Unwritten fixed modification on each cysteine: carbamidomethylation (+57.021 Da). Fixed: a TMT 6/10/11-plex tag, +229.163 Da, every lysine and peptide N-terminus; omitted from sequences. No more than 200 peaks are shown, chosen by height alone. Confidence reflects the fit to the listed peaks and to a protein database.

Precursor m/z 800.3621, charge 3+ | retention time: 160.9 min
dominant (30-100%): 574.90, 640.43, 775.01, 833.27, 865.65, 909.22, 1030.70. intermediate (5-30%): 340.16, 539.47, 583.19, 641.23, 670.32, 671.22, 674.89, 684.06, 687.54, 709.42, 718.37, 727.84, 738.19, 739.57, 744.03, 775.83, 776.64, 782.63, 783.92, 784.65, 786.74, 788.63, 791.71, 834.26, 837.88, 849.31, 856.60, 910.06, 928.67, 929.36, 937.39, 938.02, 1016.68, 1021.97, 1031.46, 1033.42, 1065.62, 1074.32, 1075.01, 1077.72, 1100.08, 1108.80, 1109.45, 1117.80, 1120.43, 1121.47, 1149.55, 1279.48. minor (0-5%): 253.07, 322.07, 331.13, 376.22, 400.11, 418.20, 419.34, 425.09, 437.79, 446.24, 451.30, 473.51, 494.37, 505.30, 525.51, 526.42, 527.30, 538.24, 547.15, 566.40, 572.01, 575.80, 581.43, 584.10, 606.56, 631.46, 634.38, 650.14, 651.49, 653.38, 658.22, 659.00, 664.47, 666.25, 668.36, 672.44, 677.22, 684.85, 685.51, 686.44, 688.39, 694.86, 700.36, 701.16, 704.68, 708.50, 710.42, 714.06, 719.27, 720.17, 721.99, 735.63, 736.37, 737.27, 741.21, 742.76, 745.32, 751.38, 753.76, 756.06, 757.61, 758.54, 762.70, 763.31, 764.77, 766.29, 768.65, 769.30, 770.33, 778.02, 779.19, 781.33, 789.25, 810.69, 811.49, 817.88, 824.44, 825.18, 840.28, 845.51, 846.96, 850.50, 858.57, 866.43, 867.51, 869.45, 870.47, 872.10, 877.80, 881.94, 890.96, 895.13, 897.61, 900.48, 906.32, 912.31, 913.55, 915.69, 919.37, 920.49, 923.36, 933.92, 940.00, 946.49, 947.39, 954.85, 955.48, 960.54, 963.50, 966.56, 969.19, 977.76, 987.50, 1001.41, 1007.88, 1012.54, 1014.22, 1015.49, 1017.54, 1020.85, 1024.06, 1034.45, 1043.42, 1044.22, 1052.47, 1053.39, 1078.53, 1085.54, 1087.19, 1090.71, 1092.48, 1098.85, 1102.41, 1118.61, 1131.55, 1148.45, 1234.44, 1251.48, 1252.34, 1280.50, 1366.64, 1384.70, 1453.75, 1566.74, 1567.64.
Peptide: EDDFLNNAMSSLYSGWSSF
Chance of being right: 90%
Elemental formula: C104[13C]4H152N23[15N]O36S | Calculated mass: 2398.0626 Da | Precursor mass error: +0.8 ppm | Bonds covered: 14 of 18 | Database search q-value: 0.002 | Source protein: ADP-ribosylation factor GTPase-activating protein 1 (ARFGAP1, Q8N6T3) | Residues: 196-214 | Species: Homo sapiens | Cleavage: one end was not made by the enzyme
Assigned peaks:
  253.07 y2
  340.16 y3
  539.47 b7++
  574.90 b8++
  583.19 y5
  584.10 y5 isotope
  640.43 b9++
  670.32 y6
  671.22 y6 isotope
  684.06 b10++
  718.37 b4-H2O or b11-H2O++
  736.37 b4
  737.27 b4 isotope
  775.01 b12-H2O++
  783.92 b12++
  833.27 y7
  834.26 y7 isotope
  849.31 b5
  865.65 b13++
  909.22 b14++
  928.67 b15-H2O++
  937.39 b15++
  963.50 b6
  1030.70 b16++
  1033.42 y9
  1034.45 y9 isotope
  1074.32 b17++
  1077.72 b7
  1078.53 b7 isotope
  1108.80 b18-H2O++
  1117.80 b18++
  1120.43 y10
  1121.47 y10 isotope
  1251.48 y11
  1252.34 y11 isotope
  1279.48 b9
  1280.50 b9 isotope
  1566.74 b12
  1567.64 b12 isotope

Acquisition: Organism: Homo sapiens. Digestion of the proteins employed trypsin. The instrument in this experiment was Orbitrap Fusion Lumos; ions were fragmented by CID. Expect fragment mass errors of up to 0.5 m/z.